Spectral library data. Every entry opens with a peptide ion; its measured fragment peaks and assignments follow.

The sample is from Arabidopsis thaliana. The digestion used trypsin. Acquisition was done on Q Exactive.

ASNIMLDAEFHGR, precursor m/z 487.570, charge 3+
101.071: 4
102.055: 14 immonium E
104.053: 28 immonium M
110.071: 81 immonium H
113.071: 4
120.081: 69 immonium F
129.102: 60
130.065: 9
130.086: 24
131.082: 18 a2
133.065: 24
136.076: 100
143.118: 13
147.113: 35
155.117: 4
157.133: 48
159.076: 25 b2
169.133: 14
172.116: 10
173.129: 9
175.119: 63 y1
183.112: 20
185.129: 16
185.164: 15
187.144: 57
200.139: 44
201.123: 10
202.082: 24
217.137: 65
225.099: 26
228.133: 8
229.119: 15
232.140: 20 y2
245.131: 7
260.195: 8
273.120: 8 b3
300.155: 17 int. LDA
369.198: 18 y3
392.857: 13
478.255: 8
485.213: 21 int. AEFH
516.266: 43 y4
517.276: 8
565.299: 23
584.284: 4
645.308: 16 y5
714.375: 9
716.347: 58 y6
759.423: 4
782.524: 33
793.406: 14
831.373: 68 y7
881.580: 8
944.451: 30 y8
1075.502: 9 y9
Confidence in the match: 99%